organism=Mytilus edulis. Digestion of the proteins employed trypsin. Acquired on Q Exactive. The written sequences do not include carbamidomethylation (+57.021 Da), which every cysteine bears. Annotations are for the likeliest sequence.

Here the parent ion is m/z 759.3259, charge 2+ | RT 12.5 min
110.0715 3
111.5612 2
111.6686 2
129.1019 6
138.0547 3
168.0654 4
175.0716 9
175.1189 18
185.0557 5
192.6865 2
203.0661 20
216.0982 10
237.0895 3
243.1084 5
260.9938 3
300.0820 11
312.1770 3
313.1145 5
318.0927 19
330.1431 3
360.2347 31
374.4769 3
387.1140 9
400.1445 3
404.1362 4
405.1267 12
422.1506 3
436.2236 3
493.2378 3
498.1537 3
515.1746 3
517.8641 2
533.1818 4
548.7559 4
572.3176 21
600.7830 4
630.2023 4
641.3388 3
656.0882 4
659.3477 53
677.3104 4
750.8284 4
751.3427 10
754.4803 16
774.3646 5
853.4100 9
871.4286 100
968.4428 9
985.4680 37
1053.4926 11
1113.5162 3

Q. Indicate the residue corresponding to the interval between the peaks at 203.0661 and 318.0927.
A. The gap equals 115.0266 and corresponds to aspartate (D), which has a residue mass of 115.0269.

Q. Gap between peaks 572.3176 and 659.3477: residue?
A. Delta = 87.0301; match: serine (S) (residue mass 87.0320).

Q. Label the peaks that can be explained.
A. 871.4286: y8; 659.3477: y6; 985.4680: y9; 360.2347: y3; 572.3176: y5; 203.0661: b2; 318.0927: b3; 175.1189: y1; 405.1267: b4; 300.0820: b3-H2O; 216.0982: int SQ; 853.4100: y8-H2O; 387.1140: b4-H2O; 175.0716: a2; 968.4428: y9-NH3; 185.0557: b2-H2O; 243.1084: int QN; 774.3646: y7; 533.1818: b5; 630.2023: b6-NH3; 548.7559: y10-NH3++; 600.7830: y11++; 515.1746: b5-H2O; 1113.5162: y10; 330.1431: int SQN; 436.2236: y8++; 493.2378: y9++; 641.3388: y6-H2O

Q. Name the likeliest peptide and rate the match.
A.
1. DSDSQNPDSPDGKR - 99%

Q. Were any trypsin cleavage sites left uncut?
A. 1 missed: after K13.

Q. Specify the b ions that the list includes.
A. b2, b3, b4 and b5.

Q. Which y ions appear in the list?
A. y1, y3, y5, y6, y7, y8, y9, y10 and y11.

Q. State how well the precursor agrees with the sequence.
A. The error is -1.1 ppm relative to the theoretical m/z of 759.3268.